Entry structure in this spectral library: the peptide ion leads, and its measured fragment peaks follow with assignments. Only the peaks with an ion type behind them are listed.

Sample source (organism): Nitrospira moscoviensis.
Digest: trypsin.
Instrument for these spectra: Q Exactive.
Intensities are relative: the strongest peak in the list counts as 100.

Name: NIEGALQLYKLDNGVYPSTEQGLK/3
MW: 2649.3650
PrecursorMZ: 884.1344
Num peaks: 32
185.130 6 internal AL
186.088 8 internal QG
187.072 6 internal EG
200.140 100 a_2
211.109 6 b_2-NH3
215.140 11 internal IE-CO
228.135 34 b_2
242.150 14 internal LQ
243.135 9 internal IE
249.160 27 internal LY-CO
258.110 9 internal EQ
260.198 7 y_2
277.155 19 internal LY
317.221 9 y_3
370.213 5 internal GALQ
414.200 5 b_4
428.252 9 y_4-NH3
430.234 8 y_8++
445.282 10 y_4
485.239 6 b_5
543.244 6 internal PSTEQ
574.327 6 y_5
675.371 8 y_6
762.408 14 y_7
859.454 71 y_8
1018.540 6 y_18-NH3++
1022.519 37 y_9
1178.613 8 y_11
1292.677 6 y_12
1358.730 9 b_12
1407.688 7 y_13
1520.752 7 y_14
Confidence: 99%